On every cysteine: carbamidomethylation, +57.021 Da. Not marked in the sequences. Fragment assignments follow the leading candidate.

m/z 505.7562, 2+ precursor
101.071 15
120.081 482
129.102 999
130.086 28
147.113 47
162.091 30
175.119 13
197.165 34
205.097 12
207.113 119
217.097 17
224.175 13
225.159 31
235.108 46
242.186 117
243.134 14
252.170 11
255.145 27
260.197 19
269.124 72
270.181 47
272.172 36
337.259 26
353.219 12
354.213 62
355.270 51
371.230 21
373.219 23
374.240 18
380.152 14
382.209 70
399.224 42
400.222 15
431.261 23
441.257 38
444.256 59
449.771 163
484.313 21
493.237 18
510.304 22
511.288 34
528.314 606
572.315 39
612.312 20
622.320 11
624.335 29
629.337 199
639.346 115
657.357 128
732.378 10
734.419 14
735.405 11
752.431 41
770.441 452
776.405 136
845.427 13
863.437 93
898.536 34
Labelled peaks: 101.07 immonium Q | 120.08 immonium F | 175.12 y1 | 207.11 a2 | 217.10 b2-18 | 235.11 b2 | 255.15 y2-17 | 272.17 y2 | 373.22 y3 | 444.26 y4 | 572.32 y5 | 612.31 y6-17 | 629.34 y6 | 776.41 y7 | 845.43 y8-18 | 863.44 y8
Candidates, best first:
1. FSFGQATPR, 0.99
Precursor error: -0.3 ppm
Explained intensity: 27%
Protein match: DNA replication licensing factor MCM7 (MCM7, P38132)
Position in protein: 679-687
Species: Saccharomyces cerevisiae
Neutral mass: 1009.498 Da

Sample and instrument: Taxonomy: Saccharomyces cerevisiae. The study asks which proteins partner with the F-box protein Dia2 of the SCF-Dia2 ubiquitin ligase in budding yeast, and which partners depend on the Dia2 TPR domain. Protein A-tagged Dia2 or Dia2∆TPR was immunoprecipitated from S-phase cell extracts. Controls were TAP tag alone and TAP-tagged Sld5 of the CMG helicase. Experimental condition: strain: W303 background; material: cell extract immunoprecipitate; time: mid S-phase; extract: IgG immunoprecipitation, gel lane cut into 40 slices. enzyme=trypsin. Instrument = Orbitrap Exploris 480.